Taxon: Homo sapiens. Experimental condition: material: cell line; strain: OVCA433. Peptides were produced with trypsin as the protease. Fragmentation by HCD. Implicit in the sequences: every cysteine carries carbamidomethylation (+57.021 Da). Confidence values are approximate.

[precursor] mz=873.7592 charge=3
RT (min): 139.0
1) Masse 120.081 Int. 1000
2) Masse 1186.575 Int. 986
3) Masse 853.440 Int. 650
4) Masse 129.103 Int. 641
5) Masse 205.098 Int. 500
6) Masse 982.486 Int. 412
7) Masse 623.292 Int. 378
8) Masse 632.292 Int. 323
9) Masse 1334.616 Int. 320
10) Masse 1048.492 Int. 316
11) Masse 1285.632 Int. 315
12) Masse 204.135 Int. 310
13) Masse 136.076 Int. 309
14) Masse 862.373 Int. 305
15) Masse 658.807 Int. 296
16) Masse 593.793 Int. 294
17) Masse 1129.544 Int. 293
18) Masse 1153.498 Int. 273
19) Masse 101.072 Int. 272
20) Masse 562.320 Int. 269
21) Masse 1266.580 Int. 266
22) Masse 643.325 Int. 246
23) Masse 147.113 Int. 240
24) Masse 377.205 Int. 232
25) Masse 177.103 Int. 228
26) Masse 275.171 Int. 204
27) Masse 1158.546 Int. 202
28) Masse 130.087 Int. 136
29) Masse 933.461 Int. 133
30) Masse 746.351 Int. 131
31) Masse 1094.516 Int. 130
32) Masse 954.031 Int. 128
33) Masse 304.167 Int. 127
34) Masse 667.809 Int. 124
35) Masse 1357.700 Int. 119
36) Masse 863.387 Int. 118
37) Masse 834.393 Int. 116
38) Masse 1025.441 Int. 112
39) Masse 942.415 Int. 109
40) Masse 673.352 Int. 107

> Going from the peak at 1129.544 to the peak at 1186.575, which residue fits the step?
Observed 57.031, residue mass 57.021, matched to glycine (G).

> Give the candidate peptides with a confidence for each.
{"FGVQMDRVDQSAVGFEYQGKTEK": 0.99}

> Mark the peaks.
147.113 -> y1, 377.205 -> y3, 562.320 -> y5, 853.440 -> y7, 982.486 -> y8, 1129.544 -> y9, 1186.575 -> y10, 593.793 -> y10^2, 1285.632 -> y11, 643.325 -> y11^2, 1094.516 -> y19^2, 1158.546 -> y20^2, 205.098 -> b2, 304.167 -> b3, 834.393 -> b7, 933.461 -> b8, 1048.492 -> b9, 632.292 -> b11^2, 1334.616 -> b12, 667.809 -> b12^2, 129.103 -> y1-18, 130.087 -> y1-17, 673.352 -> y6-17, 623.292 -> b11-18^2, 658.807 -> b12-18^2, 177.103 -> a2, 101.072 -> immonium Q, 120.081 -> immonium F, 136.076 -> immonium Y

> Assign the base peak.
m/z 120.081 is labelled immonium F, which refers to the immonium ion of phenylalanine.

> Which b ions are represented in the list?
b2, b3, b7, b8, b9, b11 and b12.

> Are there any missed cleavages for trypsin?
2; cleavage was missed after R7 and K20.